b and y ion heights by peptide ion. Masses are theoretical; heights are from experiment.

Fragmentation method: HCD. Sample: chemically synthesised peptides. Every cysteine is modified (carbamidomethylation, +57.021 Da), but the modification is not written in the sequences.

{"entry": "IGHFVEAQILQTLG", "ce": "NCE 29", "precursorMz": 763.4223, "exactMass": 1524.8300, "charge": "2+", "peak_list": {"189.123": [0.14, "y2+"], "290.171": [0.15, "y3+"], "308.172": [0.16, "b3+"], "418.230": [0.10, "y4+"], "441.727": [0.27, "b8++"], "455.240": [0.11, "b4+"], "498.269": [0.50, "b9++"], "531.314": [0.03, "y5+"], "554.309": [0.18, "b5+"], "554.811": [0.19, "b10++"], "618.840": [0.14, "b11++"], "669.364": [0.41, "b12++"], "683.351": [0.18, "b6+"], "754.388": [0.23, "b7+"], "882.447": [0.78, "b8+"], "995.531": [1.00, "b9+"], "1108.615": [0.56, "b10+"], "1236.674": [0.17, "b11+"], "1337.721": [0.04, "b12+"]}}

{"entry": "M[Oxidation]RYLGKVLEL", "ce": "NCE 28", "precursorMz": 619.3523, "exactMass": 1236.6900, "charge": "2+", "peak_list": {"132.102": [0.05, "y1+"], "261.145": [0.21, "y2+"], "304.144": [0.07, "b2+"], "374.229": [0.20, "y3+"], "383.207": [0.16, "b6++"], "432.742": [0.51, "b7++"], "467.207": [0.06, "b3+"], "473.297": [0.05, "y4+"], "489.284": [0.86, "b8++"], "553.805": [1.00, "b9++"], "580.291": [0.34, "b4+"], "637.313": [0.28, "b5+"], "658.413": [0.07, "y6+"], "765.408": [0.53, "b6+"], "771.497": [0.02, "y7+"], "864.476": [0.69, "b7+"], "934.561": [0.04, "y8+"], "977.560": [0.42, "b8+"]}}

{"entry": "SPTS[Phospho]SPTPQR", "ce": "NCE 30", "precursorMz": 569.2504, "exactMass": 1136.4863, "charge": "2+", "peak_list": {"175.119": [0.21, "y1+"], "185.092": [0.30, "b2+"], "286.140": [0.12, "b3+"], "299.669": [0.06, "y5++"], "400.230": [0.41, "y3+"], "501.278": [0.07, "y4+"], "525.734": [0.65, "y9++"], "540.170": [0.09, "b5+"], "598.331": [1.00, "y5+"], "685.363": [0.34, "y6+"], "738.271": [0.08, "b7+"], "852.361": [0.22, "y7+"], "953.409": [0.10, "y8+"]}}

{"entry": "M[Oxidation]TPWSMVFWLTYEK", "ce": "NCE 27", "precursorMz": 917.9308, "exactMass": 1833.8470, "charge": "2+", "peak_list": {"147.113": [0.05, "y1+"], "249.090": [0.35, "b2+"], "276.155": [0.05, "y2+"], "439.219": [0.09, "y3+"], "532.222": [0.06, "b4+"], "540.266": [0.19, "y4+"], "653.350": [0.08, "y5+"], "793.889": [1.00, "y12++"], "839.430": [0.17, "y6+"], "849.363": [0.03, "b7+"], "986.498": [0.30, "y7+"], "996.432": [0.02, "b8+"], "1085.567": [0.19, "y8+"], "1216.607": [0.15, "y9+"], "1303.639": [0.30, "y10+"], "1489.718": [0.06, "y11+"], "1586.771": [0.25, "y12+"]}}

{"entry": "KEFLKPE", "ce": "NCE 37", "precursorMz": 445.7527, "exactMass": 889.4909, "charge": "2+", "peak_list": {"148.060": [0.02, "y1+"], "245.113": [1.00, "y2+"], "258.145": [0.07, "b2+"], "373.208": [0.23, "y3+"], "405.213": [0.05, "b3+"], "486.292": [0.05, "y4+"], "518.297": [0.05, "b4+"], "633.361": [0.05, "y5+"], "646.392": [0.04, "b5+"], "762.403": [0.04, "y6+"]}}

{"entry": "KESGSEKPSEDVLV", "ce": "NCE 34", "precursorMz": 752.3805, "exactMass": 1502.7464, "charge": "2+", "peak_list": {"118.086": [0.05, "y1+"], "231.170": [0.34, "y2+"], "258.145": [0.14, "b2+"], "345.177": [0.08, "b3+"], "402.198": [0.05, "b4+"], "422.214": [0.02, "b8++"], "465.730": [0.02, "b9++"], "489.230": [0.12, "b5+"], "530.251": [0.20, "b10++"], "587.765": [1.00, "b11++"], "618.273": [0.25, "b6+"], "623.812": [0.22, "y12++"], "637.299": [0.41, "b12++"], "688.333": [0.04, "y13++"], "693.841": [0.11, "b13++"], "746.368": [0.42, "b7+"], "758.393": [0.10, "y7+"], "843.421": [0.03, "b8+"], "886.488": [0.02, "y8+"], "930.453": [0.04, "b9+"], "1059.495": [0.06, "b10+"], "1174.522": [0.14, "b11+"], "1246.616": [0.07, "y12+"], "1273.591": [0.12, "b12+"]}}

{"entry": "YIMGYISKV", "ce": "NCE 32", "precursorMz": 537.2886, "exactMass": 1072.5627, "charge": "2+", "peak_list": {"118.086": [0.06, "y1+"], "246.181": [0.22, "y2+"], "277.155": [0.43, "b2+"], "333.213": [0.38, "y3+"], "446.297": [0.16, "y4+"], "465.217": [0.16, "b4+"], "609.361": [0.09, "y5+"], "666.382": [0.35, "y6+"], "797.423": [1.00, "y7+"], "910.507": [0.12, "y8+"]}}

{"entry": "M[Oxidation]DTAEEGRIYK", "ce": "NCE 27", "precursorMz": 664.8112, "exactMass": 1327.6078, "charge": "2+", "peak_list": {"147.113": [0.31, "y1+"], "263.070": [0.87, "b2+"], "310.176": [0.32, "y2+"], "364.117": [0.34, "b3+"], "423.260": [0.10, "y3+"], "435.154": [0.07, "b4+"], "447.738": [0.04, "y7++"], "453.685": [0.08, "b8++"], "483.256": [0.03, "y8++"], "510.227": [0.18, "b9++"], "533.780": [1.00, "y9++"], "564.197": [0.12, "b5+"], "591.293": [0.09, "y10++"], "591.758": [0.08, "b10++"], "636.383": [0.40, "y5+"], "693.240": [0.07, "b6+"], "765.425": [0.47, "y6+"], "894.468": [0.63, "y7+"], "906.362": [0.09, "b8+"], "965.505": [0.69, "y8+"], "1019.446": [0.25, "b9+"], "1066.553": [0.42, "y9+"], "1181.580": [0.11, "y10+"], "1182.510": [0.31, "b10+"]}}

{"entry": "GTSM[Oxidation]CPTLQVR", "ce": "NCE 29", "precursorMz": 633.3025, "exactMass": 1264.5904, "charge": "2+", "peak_list": {"159.076": [0.02, "b2+"], "175.119": [0.09, "y1+"], "246.108": [0.02, "b3+"], "274.187": [0.08, "y2+"], "357.219": [0.03, "y6++"], "393.144": [0.03, "b4+"], "402.246": [0.12, "y3+"], "437.234": [0.09, "y7++"], "510.752": [0.09, "y8++"], "515.330": [0.06, "y4+"], "553.174": [0.03, "b5+"], "554.268": [0.06, "y9++"], "604.792": [0.02, "y10++"], "616.378": [0.05, "y5+"], "713.430": [1.00, "y6+"], "873.461": [0.49, "y7+"], "1020.497": [0.05, "y8+"], "1107.529": [0.03, "y9+"]}}

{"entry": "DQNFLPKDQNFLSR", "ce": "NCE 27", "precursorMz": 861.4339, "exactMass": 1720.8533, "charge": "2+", "peak_list": {"244.093": [0.19, "b2+"], "358.136": [0.29, "b3+"], "505.204": [0.43, "b4+"], "552.793": [0.14, "y9++"], "609.336": [0.05, "y10++"], "618.288": [0.10, "b5+"], "739.891": [0.14, "y12++"], "764.405": [0.10, "y6+"], "803.920": [0.24, "y13++"], "879.432": [0.10, "y7+"], "1104.580": [1.00, "y9+"], "1217.664": [0.14, "y10+"]}}

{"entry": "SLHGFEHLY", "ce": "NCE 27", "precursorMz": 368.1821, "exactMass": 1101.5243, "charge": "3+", "peak_list": {"169.595": [0.12, "b3++"], "182.081": [0.78, "y1+"], "201.123": [0.05, "b2+"], "295.165": [0.30, "y2+"], "336.161": [0.04, "b6++"], "338.182": [0.20, "b3+"], "395.204": [0.10, "b4+"], "404.690": [0.69, "b7++"], "432.224": [0.22, "y3+"], "451.711": [1.00, "y7++"], "461.233": [0.05, "b8++"], "508.253": [0.72, "y8++"], "542.272": [0.12, "b5+"], "561.267": [0.22, "y4+"], "671.315": [0.54, "b6+"], "708.335": [0.04, "y5+"], "765.357": [0.56, "y6+"], "808.374": [0.25, "b7+"]}}

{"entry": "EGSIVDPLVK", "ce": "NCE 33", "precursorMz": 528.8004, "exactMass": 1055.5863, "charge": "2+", "peak_list": {"147.113": [0.12, "y1+"], "187.071": [0.07, "b2+"], "246.181": [0.13, "y2+"], "274.103": [0.11, "b3+"], "359.265": [0.03, "y3+"], "387.187": [0.02, "b4+"], "392.252": [0.03, "y7++"], "456.318": [1.00, "y4+"], "571.345": [0.49, "y5+"], "670.413": [0.86, "y6+"], "783.497": [0.14, "y7+"], "870.529": [0.09, "y8+"], "927.551": [0.05, "y9+"]}}

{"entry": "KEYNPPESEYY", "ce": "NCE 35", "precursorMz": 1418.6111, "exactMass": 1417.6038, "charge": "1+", "peak_list": {"345.145": [0.02, "y2+"], "421.208": [0.04, "b3+"], "535.251": [0.03, "b4+"], "632.304": [0.06, "b5+"], "787.314": [0.08, "y6+"], "858.399": [0.04, "b7+"], "884.367": [1.00, "y7+"], "945.431": [0.02, "b8+"], "998.410": [0.01, "y8+"], "1074.474": [0.03, "b9+"], "1237.537": [0.02, "b10+"]}}

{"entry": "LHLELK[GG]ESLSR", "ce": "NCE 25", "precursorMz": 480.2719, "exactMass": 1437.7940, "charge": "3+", "peak_list": {"175.119": [0.04, "y1+"], "251.150": [0.38, "b2+"], "262.151": [0.19, "y2+"], "364.234": [0.11, "b3+"], "375.235": [0.21, "y3+"], "417.227": [0.16, "y6++"], "424.753": [0.30, "b6++"], "462.267": [0.90, "y4+"], "473.769": [0.14, "y7++"], "489.274": [0.16, "b7++"], "493.277": [0.22, "b4+"], "532.790": [0.08, "b8++"], "591.310": [1.00, "y5+"], "594.833": [0.39, "y9++"], "606.361": [0.39, "b5+"], "663.362": [0.24, "y10++"], "833.448": [0.06, "y6+"], "848.499": [0.02, "b6+"], "946.532": [0.04, "y7+"]}}